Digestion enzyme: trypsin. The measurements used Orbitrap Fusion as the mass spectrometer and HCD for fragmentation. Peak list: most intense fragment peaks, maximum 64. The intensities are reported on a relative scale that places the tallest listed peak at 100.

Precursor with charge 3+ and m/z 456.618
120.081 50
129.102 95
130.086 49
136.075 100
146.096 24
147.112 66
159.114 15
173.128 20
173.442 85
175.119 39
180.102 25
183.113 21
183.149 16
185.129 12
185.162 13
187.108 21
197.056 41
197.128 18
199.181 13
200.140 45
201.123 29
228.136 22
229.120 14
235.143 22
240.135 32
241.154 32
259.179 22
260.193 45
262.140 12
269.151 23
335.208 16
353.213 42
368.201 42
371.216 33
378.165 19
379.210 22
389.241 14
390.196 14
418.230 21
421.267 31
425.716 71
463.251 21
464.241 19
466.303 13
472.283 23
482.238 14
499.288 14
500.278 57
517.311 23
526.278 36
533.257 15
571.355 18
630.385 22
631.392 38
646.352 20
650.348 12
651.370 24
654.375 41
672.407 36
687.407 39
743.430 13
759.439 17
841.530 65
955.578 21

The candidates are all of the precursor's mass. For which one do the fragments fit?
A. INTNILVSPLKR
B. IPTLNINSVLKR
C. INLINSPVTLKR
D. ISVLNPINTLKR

The answer is D, ISVLNPINTLKR.

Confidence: 99%
Interpreted peaks: 173.13 a2, 175.12 y1, 183.11 b2-18, 200.14 y3-17^2+, 201.12 b2, 259.18 y4^2+, 421.27 y7^2+, 631.39 y5, 841.53 y7, 955.58 y8